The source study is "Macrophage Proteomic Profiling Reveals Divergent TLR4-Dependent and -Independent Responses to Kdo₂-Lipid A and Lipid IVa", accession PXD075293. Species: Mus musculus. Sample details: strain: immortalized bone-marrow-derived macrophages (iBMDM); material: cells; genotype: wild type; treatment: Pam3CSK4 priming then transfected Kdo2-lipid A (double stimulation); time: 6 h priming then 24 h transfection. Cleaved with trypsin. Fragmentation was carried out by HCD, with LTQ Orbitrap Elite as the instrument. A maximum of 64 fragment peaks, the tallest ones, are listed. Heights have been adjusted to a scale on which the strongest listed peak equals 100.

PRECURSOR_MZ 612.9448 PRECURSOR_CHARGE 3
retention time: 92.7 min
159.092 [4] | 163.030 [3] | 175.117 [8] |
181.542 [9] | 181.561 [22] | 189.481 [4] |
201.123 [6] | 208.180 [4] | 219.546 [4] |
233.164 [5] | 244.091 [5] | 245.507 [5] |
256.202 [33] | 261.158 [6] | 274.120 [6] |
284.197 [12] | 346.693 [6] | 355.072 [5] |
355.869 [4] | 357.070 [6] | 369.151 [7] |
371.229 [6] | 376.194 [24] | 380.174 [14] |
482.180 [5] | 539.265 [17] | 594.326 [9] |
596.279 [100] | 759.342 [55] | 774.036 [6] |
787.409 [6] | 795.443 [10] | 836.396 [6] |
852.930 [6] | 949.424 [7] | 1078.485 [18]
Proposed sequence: (+57.02)-LISWYDNEYGYSNR
P(correct): 70%
Measured neutral mass: 1835.813 Da
Identified fragments: 159.092 imm W | 175.117 y(1) | 201.123 internal-IS | 244.091 internal-NE | 256.202 a(2) | 274.120 internal-SW | 284.197 b(2) | 371.229 b(3) | 376.194 y(3) | 380.174 y(6) 2+ | 596.279 y(5) | 759.342 y(6) | 1078.485 b(8)